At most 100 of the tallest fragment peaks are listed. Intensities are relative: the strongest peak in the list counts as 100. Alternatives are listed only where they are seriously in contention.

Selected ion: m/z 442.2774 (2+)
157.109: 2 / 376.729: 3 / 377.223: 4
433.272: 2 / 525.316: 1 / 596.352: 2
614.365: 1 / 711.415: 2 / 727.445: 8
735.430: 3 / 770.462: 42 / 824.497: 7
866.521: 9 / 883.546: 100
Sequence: RPSALARL [more likely than not] / RLQPTRL [less likely] / RLSAPRAL [less likely]
More than one peptide fits the precursor and some of the fragments.
Peak labels, taking the likeliest candidate: b7²⁺ at 376.729, prec-H2O²⁺ at 433.272, b5 at 525.316, b6 at 596.352, y7 at 727.445, b7-NH3 at 735.430, prec at 883.546

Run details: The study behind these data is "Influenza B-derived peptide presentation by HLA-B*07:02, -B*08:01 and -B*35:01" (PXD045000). The sample is from Homo sapiens. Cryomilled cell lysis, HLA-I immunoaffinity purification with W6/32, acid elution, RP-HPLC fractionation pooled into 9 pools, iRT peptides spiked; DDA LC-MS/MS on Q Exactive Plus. Recorded for this sample: strain: C1R.B*07:02; material: B-lymphoblastoid cells; genotype: transfected with HLA-B*07:02; treatment: uninfected; extract: HLA class I peptides immunopurified with W6/32 antibody; fraction: pool 5. The analysis was done without digesting the sample with a protease.